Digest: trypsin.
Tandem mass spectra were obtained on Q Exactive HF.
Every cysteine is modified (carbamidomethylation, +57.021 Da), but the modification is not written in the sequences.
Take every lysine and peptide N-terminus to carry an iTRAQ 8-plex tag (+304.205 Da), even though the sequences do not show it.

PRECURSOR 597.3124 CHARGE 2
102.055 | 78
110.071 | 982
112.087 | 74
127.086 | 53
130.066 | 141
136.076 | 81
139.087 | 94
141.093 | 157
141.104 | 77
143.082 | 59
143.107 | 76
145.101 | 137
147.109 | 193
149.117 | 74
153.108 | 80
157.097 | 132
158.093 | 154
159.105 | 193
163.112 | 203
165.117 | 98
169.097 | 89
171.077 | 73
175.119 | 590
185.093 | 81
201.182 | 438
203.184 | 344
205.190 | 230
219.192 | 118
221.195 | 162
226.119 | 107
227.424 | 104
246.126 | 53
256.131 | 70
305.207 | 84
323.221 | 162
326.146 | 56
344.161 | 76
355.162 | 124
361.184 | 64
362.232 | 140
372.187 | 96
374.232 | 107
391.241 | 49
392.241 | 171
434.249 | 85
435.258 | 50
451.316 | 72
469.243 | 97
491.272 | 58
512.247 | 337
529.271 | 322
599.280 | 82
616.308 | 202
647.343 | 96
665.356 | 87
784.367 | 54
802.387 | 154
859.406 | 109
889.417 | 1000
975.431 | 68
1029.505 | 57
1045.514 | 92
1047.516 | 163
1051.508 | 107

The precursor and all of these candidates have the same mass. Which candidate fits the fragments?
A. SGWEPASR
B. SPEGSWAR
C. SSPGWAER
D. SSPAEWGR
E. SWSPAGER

The answer is E. The b and y ion matches total 3 for A, 3 for B, 3 for C, 3 for D and 7 for E.

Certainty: 0.95
Identified fragments:
- y1, 175.119
- y3, 361.184
- y5, 529.271
- y6, 616.308
- y7, 802.387
- b1, 392.241
- b3, 665.356
- y1-NH3, 158.093
- y3-NH3, 344.161
- y5-NH3, 512.247
- y5-H2O 2+, 256.131
- y6-NH3, 599.280
- y7-H2O, 784.367
- b3-H2O, 647.343
- int. PAG, 226.119
- int. PAGE, 355.162
- immonium E, 102.055
- immonium R-NH3, 112.087